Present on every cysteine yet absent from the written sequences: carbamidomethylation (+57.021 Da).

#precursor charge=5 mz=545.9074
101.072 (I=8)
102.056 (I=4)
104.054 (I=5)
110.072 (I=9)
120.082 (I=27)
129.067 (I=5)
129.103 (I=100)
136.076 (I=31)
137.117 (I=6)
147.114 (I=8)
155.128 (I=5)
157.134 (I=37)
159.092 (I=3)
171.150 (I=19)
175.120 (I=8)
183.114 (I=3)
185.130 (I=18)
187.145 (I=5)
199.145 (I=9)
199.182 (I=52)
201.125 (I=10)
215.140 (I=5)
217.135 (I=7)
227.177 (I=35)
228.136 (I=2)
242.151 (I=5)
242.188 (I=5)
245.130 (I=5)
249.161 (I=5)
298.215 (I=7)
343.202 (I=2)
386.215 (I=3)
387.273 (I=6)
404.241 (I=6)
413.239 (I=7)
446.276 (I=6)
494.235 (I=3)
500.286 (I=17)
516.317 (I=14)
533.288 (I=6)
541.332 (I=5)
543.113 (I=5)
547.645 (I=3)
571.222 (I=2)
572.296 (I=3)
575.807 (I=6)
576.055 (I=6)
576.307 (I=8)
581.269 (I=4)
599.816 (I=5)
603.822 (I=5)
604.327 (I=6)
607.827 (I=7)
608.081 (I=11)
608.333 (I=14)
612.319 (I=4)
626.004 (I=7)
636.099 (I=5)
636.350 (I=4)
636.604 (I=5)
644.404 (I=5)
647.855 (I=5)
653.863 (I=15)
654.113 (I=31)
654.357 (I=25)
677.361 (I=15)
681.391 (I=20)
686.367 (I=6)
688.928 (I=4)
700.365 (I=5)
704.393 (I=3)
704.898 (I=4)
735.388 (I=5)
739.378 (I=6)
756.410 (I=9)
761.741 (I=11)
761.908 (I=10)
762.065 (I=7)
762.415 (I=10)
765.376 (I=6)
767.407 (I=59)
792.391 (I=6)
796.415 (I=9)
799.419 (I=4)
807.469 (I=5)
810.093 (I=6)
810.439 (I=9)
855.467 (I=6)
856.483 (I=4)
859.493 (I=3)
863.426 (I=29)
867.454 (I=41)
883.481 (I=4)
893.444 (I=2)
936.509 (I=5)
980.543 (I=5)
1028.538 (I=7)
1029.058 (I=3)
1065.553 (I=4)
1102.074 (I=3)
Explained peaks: 101.072 = imm. Q, 102.056 = imm. E, 120.082 = imm. F, 136.076 = imm. Y, 157.134 = a2+, 175.120 = y1+, 185.130 = b2+, 298.215 = b3+, 387.273 = y3+, 404.241 = y6++, 516.317 = y4+, 533.288 = y8++, 644.404 = y5+, 647.855 = y10++, 704.393 = y11++, 761.908 = y12++, 762.415 = y12++ isotope, 767.407 = y18+++, 807.469 = y6+, 810.093 = y19+++, 936.509 = y7+, 1028.538 = y16++, 1065.553 = y8+, 1102.074 = y17++
Proposed peptides:
1) LAIKPFYQNKDITKEEYKEIVR (confident, 99%)
Mass error: +5.7 ppm | Cleavages seen: 15 of 21 | Protein match: Protein SCAF11 (SCAF11, Q99590) | Protein positions: 1389-1410 | Species: Homo sapiens | Residues whose order the peaks leave open: L1-A2, Y7-K10, T13-K14, I20-V21

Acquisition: This one is from Homo sapiens. Protease used: trypsin. Fragmentation method: HCD.